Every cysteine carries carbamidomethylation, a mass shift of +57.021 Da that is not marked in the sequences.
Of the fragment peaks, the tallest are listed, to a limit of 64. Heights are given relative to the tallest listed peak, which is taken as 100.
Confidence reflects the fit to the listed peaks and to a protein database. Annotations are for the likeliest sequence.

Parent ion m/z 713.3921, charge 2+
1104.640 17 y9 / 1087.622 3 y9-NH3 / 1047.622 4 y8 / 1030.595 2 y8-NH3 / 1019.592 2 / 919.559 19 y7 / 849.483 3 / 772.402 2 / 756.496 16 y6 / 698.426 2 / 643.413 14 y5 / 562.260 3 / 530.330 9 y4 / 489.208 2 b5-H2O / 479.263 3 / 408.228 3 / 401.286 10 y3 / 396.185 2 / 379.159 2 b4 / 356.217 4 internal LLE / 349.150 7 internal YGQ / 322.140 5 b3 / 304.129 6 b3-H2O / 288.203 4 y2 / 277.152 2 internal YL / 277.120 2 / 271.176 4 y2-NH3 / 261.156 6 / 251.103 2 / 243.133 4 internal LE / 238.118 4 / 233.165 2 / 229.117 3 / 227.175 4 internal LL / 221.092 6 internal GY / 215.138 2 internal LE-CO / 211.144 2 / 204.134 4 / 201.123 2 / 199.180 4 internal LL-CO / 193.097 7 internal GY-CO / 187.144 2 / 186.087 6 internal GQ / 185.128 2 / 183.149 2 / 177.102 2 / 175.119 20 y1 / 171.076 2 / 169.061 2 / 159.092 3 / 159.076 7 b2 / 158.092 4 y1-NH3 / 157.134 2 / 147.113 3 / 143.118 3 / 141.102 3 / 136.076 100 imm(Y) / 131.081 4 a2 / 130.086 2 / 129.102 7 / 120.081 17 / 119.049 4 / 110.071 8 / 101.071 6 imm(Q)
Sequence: TGYGQYLLELLR
Conf.: 0.99
Modifications: none
Elemental formula: C66H104N16O19
Error: +2.3 ppm
Share of listed intensity explained: 74%
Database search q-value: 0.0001
Protein: Glucose-1-phosphate thymidylyltransferase 2 (rffH, P61887)
Residues: 276-287
Observed mass: 1424.770 Da

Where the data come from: Species of origin: Escherichia coli. Peptides were generated by digestion with trypsin. Run on Q Exactive, fragmented with HCD.